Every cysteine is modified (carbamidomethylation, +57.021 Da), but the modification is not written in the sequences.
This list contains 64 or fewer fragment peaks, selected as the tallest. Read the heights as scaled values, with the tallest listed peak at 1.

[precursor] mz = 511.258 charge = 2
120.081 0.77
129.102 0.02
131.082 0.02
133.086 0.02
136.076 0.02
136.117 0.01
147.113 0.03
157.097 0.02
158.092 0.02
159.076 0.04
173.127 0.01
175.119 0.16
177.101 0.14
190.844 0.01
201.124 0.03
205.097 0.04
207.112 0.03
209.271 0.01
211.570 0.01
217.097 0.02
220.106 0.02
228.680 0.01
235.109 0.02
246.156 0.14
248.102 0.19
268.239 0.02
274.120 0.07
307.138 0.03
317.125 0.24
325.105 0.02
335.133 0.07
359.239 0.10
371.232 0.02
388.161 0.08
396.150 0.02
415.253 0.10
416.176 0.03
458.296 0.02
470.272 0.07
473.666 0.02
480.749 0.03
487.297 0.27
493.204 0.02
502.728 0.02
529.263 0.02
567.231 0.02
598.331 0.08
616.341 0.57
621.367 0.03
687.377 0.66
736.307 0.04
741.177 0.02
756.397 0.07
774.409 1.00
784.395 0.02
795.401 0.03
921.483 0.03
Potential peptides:
  [+43.0058]-GFSAEQIAR: 99%
Modifications: carbamylation on the N-terminus | Elemental formula: C43H68N14O15 | Monoisotopic mass: 1020.4989 Da | Backbone bonds with an ion: 8 of 8 | Protein's organism: Homo sapiens | Order not shown by the fragments: none
Annotation: 774.409: y7 | 120.081: immonium F | 687.377: y6 | 616.341: y5 | 487.297: y4 | 317.125: b3-H2O | 248.102: b2 | 175.119: y1 | 246.156: y2 | 359.239: y3 | 388.161: b4-H2O | 598.331: y5-H2O | 756.397: y7-H2O | 335.133: b3 | 470.272: y4-NH3 | 159.076: SA internal | 207.112: FS-CO internal | 416.176: SAEQ internal | 921.483: y8 | 307.138: a3 | 131.082: SA-CO internal | 235.109: FS internal | 220.106: a2 | 217.097: FS-H2O internal | 158.092: y1-NH3

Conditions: Species: Homo sapiens. Sample details: run type: fraction series; strain: HEK293; material: cells; fraction: 04. The protein sample was treated with trypsin for digestion. Ions fragmented via HCD.